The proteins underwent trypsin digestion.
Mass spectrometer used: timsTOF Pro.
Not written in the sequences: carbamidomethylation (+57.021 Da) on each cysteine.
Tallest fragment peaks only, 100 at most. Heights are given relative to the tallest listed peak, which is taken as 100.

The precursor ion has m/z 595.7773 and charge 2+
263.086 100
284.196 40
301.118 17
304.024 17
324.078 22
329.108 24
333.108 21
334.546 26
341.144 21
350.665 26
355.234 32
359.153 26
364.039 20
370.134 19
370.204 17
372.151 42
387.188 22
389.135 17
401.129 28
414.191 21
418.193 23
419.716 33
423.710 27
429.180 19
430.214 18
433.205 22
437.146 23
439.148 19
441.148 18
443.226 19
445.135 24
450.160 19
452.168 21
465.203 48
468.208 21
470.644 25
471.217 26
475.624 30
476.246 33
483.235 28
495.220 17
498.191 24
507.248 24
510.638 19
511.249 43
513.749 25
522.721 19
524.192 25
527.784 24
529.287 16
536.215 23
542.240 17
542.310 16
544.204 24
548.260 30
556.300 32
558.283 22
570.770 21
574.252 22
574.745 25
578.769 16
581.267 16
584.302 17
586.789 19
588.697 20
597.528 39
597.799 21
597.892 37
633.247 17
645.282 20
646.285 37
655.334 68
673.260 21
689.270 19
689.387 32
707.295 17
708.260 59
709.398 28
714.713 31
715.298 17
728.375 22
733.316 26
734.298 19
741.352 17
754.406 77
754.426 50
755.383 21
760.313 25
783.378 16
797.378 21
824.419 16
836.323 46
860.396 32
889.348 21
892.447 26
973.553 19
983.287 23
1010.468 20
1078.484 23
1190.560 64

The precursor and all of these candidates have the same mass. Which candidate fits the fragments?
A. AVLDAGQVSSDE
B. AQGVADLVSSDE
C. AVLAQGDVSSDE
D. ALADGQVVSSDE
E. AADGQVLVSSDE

C, which is AVLAQGDVSSDE. Match counts for b and y ions: 6 for A, 5 for B, 9 for C, 5 for D and 5 for E.

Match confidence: confident
Matched peaks:
y2: 263.086
b3: 284.196
b4: 355.234
y4: 437.146
y5: 536.215
y6-H2O: 633.247
b7: 655.334
y7: 708.260
b8: 754.406
b9-NH3: 824.419
y8: 836.323
y9-H2O: 889.348